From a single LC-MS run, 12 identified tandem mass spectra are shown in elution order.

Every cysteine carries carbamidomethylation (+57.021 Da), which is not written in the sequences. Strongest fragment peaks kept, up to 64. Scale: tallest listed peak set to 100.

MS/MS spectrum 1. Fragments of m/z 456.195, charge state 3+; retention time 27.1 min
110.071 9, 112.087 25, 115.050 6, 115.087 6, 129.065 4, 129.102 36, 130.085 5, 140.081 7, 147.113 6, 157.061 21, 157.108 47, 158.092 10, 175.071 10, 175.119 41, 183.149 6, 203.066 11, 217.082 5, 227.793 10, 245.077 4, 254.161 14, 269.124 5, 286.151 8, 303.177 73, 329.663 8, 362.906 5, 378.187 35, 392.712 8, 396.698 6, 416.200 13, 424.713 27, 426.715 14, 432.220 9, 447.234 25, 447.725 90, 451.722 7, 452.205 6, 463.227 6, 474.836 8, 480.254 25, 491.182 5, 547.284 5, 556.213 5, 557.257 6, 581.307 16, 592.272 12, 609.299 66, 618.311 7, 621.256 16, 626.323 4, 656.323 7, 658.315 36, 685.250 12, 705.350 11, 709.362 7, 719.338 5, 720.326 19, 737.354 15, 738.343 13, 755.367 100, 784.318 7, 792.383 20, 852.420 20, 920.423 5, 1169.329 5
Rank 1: SDDEQSSADKER - 90%
Modifications: none
Chemical formula: C51H83N17O27
Explained intensity: 18%
Bonds covered: 5 of 11
Interpreted peaks: 157.108: y1-H2O, 175.119: y1, 112.087: imm. R-NH3, 792.383: y7, 705.350: y6, 203.066: b2, 175.071: a2, 158.092: y1-NH3, 286.151: y2-H2O, 451.722: y8-H2O++, 396.698: y7++, 547.284: y4
Probably co-isolated: RPPEEQR (2+), giving 254.161: b2, 303.177: y2, 432.220: y3, 480.254: b4, 609.299: b5, 658.315: y5, 737.354: b6, 755.367: y6

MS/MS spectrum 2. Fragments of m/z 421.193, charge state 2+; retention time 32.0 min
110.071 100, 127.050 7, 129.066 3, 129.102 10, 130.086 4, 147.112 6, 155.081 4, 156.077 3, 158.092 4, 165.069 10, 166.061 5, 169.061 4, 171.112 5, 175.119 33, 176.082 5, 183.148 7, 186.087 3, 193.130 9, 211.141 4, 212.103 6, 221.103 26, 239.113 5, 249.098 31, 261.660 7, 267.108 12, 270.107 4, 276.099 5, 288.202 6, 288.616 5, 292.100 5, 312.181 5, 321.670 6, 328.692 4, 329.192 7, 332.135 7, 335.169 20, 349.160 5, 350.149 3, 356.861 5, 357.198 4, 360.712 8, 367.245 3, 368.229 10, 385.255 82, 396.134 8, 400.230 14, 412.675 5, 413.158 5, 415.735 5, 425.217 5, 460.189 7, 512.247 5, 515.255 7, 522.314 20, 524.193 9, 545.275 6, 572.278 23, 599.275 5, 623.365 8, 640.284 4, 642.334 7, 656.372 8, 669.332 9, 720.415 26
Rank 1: GDPGDAGPR - 99%
Modifications: none
Chemical formula: C33H52N12O14
Explained intensity: 18%
Bonds covered: 6 of 8
Interpreted peaks: 175.119: y1, 572.278: y6, 335.169: y7++, 400.230: y4, 669.332: y7, 515.255: y5, 329.192: y3, 412.675: parent-NH3++, 270.107: b3, 158.092: y1-NH3

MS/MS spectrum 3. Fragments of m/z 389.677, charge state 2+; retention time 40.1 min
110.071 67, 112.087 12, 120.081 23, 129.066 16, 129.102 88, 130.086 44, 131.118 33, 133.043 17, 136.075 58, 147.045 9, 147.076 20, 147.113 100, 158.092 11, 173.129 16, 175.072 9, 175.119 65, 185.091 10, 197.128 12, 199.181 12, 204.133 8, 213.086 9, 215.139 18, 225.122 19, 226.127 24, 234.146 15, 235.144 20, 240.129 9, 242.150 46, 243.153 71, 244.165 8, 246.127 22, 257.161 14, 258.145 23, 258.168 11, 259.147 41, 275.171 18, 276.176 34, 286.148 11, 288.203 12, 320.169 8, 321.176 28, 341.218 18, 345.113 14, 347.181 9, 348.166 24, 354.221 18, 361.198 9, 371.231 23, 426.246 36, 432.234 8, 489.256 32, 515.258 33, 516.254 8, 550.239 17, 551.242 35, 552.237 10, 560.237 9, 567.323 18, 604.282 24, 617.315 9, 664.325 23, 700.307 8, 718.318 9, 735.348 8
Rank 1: SSDGAWR - 90%
Modifications: none
Chemical formula: C32H47N11O12
Explained intensity: 13%
Bonds covered: 5 of 6
Interpreted peaks: 175.119: y1, 489.256: y4, 604.282: y5, 147.076: a2, 112.087: imm. R-NH3, 158.092: y1-NH3, 175.072: b2, 361.198: y2, 432.234: y3

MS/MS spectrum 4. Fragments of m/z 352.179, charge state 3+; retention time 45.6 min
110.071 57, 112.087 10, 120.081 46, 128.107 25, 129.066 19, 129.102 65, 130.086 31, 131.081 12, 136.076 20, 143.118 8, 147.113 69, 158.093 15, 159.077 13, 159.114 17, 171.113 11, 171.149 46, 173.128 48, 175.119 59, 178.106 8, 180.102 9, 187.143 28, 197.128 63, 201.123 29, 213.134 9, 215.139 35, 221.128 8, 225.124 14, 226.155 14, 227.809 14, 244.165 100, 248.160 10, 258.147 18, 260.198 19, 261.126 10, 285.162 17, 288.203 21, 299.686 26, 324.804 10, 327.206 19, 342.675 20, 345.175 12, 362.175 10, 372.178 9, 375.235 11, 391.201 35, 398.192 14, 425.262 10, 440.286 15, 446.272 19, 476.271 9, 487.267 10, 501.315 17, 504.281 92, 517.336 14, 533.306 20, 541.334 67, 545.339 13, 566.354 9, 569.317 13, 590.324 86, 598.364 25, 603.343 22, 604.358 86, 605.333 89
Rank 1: ELENGSHIR - 99%
Modifications: none
Chemical formula: C43H71N15O16
Explained intensity: 16%
Bonds covered: 5 of 8
Interpreted peaks: 175.119: y1, 110.071: imm. H, 215.139: a2, 288.203: y2, 285.162: y5++, 158.093: y1-NH3, 398.192: y7-NH3++, 225.124: b2-H2O, 569.317: y5, 425.262: y3, 112.087: imm. R-NH3, 213.134: y3++, 372.178: b3

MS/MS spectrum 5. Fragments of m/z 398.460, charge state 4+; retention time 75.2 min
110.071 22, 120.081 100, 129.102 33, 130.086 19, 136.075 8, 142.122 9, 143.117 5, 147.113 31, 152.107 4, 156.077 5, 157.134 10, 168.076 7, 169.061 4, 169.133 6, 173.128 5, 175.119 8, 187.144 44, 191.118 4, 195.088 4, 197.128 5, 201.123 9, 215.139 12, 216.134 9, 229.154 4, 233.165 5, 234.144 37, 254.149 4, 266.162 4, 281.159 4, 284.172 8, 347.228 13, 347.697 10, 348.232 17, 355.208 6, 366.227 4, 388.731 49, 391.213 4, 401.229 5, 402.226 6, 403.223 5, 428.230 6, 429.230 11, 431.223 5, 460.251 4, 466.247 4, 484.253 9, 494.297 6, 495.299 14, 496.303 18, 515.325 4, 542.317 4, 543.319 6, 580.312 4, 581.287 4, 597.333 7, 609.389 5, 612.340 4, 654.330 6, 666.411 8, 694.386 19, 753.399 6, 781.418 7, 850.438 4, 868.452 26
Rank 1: AISCVGHLVGHLGDR - 90%
Modifications: only the fixed ones
Chemical formula: C67H111N23O20S
Explained intensity: 8%
Bonds covered: 4 of 14
Interpreted peaks: 110.071: imm. H, 157.134: a2, 175.119: y1, 753.399: y7, 654.330: y6, 460.251: y4, 254.149: b3-H2O
Probably co-isolated: LTISSPLEAHK (3+), giving 147.113: y1, 215.139: b2, 284.172: y2, 355.208: y3, 484.253: y4, 597.333: y5, 694.386: y6, 781.418: y7, 868.452: y8

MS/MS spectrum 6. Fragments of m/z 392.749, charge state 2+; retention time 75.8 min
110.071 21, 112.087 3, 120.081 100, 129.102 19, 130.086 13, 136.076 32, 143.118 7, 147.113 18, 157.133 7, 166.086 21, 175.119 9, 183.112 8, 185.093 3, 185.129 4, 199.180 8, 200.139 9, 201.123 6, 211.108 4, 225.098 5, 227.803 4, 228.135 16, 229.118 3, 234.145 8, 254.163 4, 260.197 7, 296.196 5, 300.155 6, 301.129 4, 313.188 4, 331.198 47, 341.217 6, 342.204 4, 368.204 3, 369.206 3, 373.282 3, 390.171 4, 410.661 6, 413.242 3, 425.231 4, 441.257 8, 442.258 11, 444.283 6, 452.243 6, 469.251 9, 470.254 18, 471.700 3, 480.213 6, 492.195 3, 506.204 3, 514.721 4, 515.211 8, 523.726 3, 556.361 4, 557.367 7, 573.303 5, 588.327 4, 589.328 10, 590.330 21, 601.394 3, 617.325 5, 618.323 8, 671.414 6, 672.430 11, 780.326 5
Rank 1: INLIPSK - 98%
Modifications: none
Chemical formula: C36H65N9O10
Explained intensity: 26%
Bonds covered: 6 of 6
Interpreted peaks: 331.198: y3, 129.102: y1-H2O, 147.113: y1, 228.135: b2, 130.086: y1-NH3, 200.139: a2, 234.145: y2, 557.367: y5, 671.414: y6, 444.283: y4, 341.217: b3, 313.188: y3-H2O, 211.108: b2-NH3

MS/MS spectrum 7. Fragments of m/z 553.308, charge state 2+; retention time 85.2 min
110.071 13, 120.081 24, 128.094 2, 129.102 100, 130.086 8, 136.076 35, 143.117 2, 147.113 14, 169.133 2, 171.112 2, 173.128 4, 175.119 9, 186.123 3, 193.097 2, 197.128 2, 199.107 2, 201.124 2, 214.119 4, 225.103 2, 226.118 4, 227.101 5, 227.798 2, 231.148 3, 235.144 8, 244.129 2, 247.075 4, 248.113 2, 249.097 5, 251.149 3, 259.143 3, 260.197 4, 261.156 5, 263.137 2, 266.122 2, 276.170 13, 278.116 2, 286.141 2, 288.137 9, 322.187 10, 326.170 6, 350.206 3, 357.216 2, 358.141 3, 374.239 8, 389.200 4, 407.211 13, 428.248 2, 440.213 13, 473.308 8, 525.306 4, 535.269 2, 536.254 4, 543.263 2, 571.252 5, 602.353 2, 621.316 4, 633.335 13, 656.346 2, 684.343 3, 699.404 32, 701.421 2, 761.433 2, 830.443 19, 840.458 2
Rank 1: FKMPEVNIK - 99%
Modifications: none
Chemical formula: C51H84N12O13S
Explained intensity: 57%
Bonds covered: 7 of 8
Interpreted peaks: 129.102: y1-H2O, 699.404: y6, 120.081: imm. F, 830.443: y7, 147.113: y1, 276.170: b2, 440.213: PEVN internal, 407.211: b3, 473.308: y4, 130.086: y1-NH3, 374.239: y3, 326.170: PEV internal, 260.197: y2, 389.200: b3-H2O, 358.141: MPE internal, 259.143: b2-NH3, 350.206: y6++, 602.353: y5, 357.216: y3-NH3

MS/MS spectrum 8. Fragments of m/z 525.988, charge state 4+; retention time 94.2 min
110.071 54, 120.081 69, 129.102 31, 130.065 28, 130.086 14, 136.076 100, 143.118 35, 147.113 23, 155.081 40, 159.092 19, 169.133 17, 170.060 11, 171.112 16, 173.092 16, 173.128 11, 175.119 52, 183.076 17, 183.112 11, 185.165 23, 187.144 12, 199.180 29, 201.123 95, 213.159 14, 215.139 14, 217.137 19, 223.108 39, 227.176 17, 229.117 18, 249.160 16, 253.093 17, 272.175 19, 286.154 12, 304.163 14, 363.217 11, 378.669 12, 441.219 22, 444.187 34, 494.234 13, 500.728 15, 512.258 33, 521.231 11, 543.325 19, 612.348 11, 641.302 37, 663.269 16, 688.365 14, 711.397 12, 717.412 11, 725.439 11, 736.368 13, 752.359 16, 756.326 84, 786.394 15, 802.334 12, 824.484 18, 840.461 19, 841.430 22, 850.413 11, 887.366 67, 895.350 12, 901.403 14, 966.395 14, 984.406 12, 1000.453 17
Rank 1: EADLDHYSAVIMDEAHER - 90%
Modifications: none
Chemical formula: C88H133N25O33S
Explained intensity: 40%
Bonds covered: 8 of 17
Interpreted peaks: 136.076: imm. Y, 756.326: y6, 887.366: y7, 110.071: imm. H, 175.119: y1, 641.302: y5, 444.187: y7++, 512.258: y4, 441.219: y3, 183.076: b2-H2O, 1000.453: y8, 663.269: b6-H2O, 173.092: a2, 500.728: y8++, 304.163: y2, 378.669: y6++, 286.154: y2-H2O, 984.406: b9-H2O

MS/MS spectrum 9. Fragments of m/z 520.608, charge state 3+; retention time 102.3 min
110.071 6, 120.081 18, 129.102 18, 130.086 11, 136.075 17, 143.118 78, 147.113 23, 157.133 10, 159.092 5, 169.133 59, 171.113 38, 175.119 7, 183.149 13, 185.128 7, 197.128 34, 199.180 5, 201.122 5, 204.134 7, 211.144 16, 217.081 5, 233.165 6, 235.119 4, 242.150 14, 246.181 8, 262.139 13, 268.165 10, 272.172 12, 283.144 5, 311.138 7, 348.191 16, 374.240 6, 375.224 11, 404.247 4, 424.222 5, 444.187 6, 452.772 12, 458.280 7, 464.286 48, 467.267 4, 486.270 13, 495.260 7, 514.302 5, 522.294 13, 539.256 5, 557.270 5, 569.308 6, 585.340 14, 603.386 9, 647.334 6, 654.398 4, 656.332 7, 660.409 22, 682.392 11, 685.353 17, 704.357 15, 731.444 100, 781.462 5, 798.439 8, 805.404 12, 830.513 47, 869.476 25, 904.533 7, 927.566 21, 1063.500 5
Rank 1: LGEWAVVTGGTDGIGK - 99%
Modifications: none
Chemical formula: C69H110N18O23
Explained intensity: 24%
Bonds covered: 8 of 15
Interpreted peaks: 143.118: a2, 171.113: b2, 147.113: y1, 129.102: y1-H2O, 704.357: y8, 805.404: y9, 130.086: y1-NH3, 204.134: y2, 444.187: GEWA internal, 374.240: y4, 647.334: y7, 557.270: b5, 159.092: imm. W, 539.256: b5-H2O
Probably co-isolated: IPVAGPFLVK (2+), giving 211.144: b2, 246.181: y2, 603.386: y5, 660.409: y6, 682.392: b7, 731.444: y7, 830.513: y8, 927.566: y9

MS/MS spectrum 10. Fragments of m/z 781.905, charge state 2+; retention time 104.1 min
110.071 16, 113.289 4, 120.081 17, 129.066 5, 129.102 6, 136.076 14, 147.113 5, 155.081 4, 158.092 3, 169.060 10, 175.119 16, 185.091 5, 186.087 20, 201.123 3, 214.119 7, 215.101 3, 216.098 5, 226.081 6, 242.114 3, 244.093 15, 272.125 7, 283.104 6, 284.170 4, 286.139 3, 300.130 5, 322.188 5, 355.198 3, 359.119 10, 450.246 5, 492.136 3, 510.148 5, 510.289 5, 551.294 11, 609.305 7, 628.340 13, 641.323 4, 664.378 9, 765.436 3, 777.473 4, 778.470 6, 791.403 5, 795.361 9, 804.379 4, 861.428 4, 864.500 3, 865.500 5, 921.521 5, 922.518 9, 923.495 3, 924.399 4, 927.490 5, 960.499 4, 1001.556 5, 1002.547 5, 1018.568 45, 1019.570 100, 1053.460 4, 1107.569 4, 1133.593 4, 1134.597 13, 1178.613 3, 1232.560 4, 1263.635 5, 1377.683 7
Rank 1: VDGLAFVNEDVVASK - 90%
Modifications: none
Chemical formula: C69H111N17O24
Explained intensity: 10%
Bonds covered: 7 of 14
Interpreted peaks: 120.081: imm. F, 272.125: b3, 129.102: y1-H2O, 147.113: y1, 861.428: y8, 1107.569: y10, 960.499: y9, 215.101: b2, 1178.613: y11
Probably co-isolated: GQNEDPGSLLTQFR (2+), giving 175.119: y1, 186.087: b2, 300.130: b3, 322.188: y2, 450.246: y3, 551.294: y4, 664.378: y5, 864.500: y7, 921.521: y8, 1018.568: y9, 1133.593: y10

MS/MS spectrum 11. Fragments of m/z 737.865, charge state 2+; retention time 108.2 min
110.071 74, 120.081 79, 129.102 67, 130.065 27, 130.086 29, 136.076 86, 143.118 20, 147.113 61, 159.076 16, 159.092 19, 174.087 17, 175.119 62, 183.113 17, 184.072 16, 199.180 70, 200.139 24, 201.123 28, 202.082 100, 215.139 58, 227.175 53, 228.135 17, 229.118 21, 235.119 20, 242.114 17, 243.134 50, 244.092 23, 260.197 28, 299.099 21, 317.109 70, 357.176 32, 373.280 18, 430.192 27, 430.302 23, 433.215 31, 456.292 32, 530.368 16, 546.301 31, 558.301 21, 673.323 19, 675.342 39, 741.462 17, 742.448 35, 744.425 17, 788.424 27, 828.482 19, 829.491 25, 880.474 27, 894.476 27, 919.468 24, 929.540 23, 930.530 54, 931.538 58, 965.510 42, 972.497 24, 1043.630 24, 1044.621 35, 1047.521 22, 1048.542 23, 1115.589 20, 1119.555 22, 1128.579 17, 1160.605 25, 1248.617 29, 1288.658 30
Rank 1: GTTSYADQMFLLK - 99%
Modifications: none
Chemical formula: C66H103N15O21S
Explained intensity: 23%
Bonds covered: 7 of 12
Interpreted peaks: 136.076: imm. Y, 120.081: imm. F, 129.102: y1-H2O, 147.113: y1, 965.510: y8, 130.086: y1-NH3, 260.197: y2, 894.476: y7, 373.280: y3, 1128.579: y9, 242.114: b3-H2O, 159.076: b2
Probably co-isolated: IENISNLHQLQMLELGSNR (3+), giving 175.119: y1, 243.134: b2, 357.176: b3, 433.215: y4, 546.301: y5, 675.342: y6, 788.424: y7, 919.468: y8, 1047.521: y9, 1160.605: y10

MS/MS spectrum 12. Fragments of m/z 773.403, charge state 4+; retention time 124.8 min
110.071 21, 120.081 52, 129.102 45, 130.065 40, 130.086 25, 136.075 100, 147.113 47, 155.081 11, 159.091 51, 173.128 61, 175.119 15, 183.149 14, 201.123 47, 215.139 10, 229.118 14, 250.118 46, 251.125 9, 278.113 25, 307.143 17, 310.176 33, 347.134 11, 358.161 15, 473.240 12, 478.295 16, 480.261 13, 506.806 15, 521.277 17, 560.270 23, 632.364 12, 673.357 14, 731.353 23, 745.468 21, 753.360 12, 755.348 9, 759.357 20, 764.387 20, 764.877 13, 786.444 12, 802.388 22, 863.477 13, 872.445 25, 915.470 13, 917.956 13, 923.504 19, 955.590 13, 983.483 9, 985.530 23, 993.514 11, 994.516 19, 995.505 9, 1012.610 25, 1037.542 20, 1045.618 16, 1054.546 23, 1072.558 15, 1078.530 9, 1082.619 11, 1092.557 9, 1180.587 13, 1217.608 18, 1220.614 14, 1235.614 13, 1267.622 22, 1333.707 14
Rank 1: DIEIIHEELQLKDEEMIGPILDKLEK - 90%
Modifications: none
Chemical formula: C137H228N32O46S
Explained intensity: 26%
Bonds covered: 11 of 25
Interpreted peaks: 201.123: a2, 147.113: y1, 129.102: y1-H2O, 1012.610: y9, 130.086: y1-NH3, 110.071: imm. H, 478.295: y8++, 358.161: b3, 506.806: y9++, 1333.707: b11, 229.118: b2, 1220.614: b10, 917.956: b15++, 955.590: y8, 632.364: y5, 1092.557: b9, 983.483: b16++

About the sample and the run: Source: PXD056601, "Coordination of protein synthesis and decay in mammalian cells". In terms of species, the sample is from Mus musculus. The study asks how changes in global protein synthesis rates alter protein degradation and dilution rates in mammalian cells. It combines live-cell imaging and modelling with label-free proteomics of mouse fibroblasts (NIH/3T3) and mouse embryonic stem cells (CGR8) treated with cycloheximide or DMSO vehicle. The sample was digested using trypsin. How were the spectra acquired? On Orbitrap Exploris 480, using HCD.